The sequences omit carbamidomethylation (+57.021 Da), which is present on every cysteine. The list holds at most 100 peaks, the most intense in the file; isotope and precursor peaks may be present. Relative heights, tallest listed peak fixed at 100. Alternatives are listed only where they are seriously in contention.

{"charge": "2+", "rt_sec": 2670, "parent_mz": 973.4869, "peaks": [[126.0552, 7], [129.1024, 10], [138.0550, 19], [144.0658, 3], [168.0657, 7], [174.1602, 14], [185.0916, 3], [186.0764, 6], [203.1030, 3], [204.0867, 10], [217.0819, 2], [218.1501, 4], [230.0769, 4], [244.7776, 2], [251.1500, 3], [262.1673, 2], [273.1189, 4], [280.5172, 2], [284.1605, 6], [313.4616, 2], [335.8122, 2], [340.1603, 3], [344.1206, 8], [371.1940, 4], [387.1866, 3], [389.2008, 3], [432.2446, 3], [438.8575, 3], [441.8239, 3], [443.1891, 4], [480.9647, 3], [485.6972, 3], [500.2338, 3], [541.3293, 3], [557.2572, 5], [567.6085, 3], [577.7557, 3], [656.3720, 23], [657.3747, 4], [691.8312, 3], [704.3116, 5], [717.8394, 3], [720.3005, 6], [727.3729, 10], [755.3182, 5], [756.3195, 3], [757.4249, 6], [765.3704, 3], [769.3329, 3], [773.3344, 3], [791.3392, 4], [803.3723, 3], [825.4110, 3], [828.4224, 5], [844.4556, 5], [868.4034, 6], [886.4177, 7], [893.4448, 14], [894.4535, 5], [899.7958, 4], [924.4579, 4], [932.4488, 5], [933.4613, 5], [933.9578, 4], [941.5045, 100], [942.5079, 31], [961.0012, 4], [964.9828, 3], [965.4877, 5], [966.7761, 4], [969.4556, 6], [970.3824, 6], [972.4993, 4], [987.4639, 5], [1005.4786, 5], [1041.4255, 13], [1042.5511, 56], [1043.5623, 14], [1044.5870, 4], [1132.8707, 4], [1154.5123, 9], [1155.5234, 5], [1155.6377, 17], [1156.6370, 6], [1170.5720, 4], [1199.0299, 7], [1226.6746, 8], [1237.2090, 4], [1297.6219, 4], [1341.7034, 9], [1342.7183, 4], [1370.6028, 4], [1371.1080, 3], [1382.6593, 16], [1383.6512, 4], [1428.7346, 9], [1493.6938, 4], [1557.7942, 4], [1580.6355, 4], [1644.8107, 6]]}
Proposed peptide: TTVSESDALTPSTPNQVAK
Confidence: very high, 99%
Formula: C81H136N22O33
Ion assignments: 129.1024: y1-H2O+, 185.0916: b2-H2O+, 203.1030: b2+, 217.0819: internal SE, 218.1501: y2+, 284.1605: b3-H2O+, 340.1603: internal PNQ, 371.1940: b4-H2O+, 387.1866: internal SDAL, 389.2008: b4+, 500.2338: b5-H2O+, 656.3720: y6+, 657.3747: y6+ isotope, 720.3005: b7+, 757.4249: y7+, 773.3344: b8-H2O+, 791.3392: b8+, 844.4556: y8+, 886.4177: b9-H2O+, 941.5045: y9+, 942.5079: y9+ isotope, 964.9828: parent-NH3++, 965.4877: parent-NH3++ isotope, 987.4639: b10-H2O+, 1005.4786: b10+, 1042.5511: y10+, 1043.5623: y10+ isotope, 1155.6377: y11+, 1156.6370: y11+ isotope, 1226.6746: y12+, 1341.7034: y13+, 1342.7183: y13+ isotope, 1428.7346: y14+, 1557.7942: y15+, 1644.8107: y16+

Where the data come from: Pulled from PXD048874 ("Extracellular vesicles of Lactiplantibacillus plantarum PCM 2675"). Recorded for this sample: organism: Lactiplantibacillus plantarum; strain: PCM 2675; material: extracellular vesicles; medium: MRS agar. Peptides were produced with trypsin as the protease. Instrument = Q Exactive HF.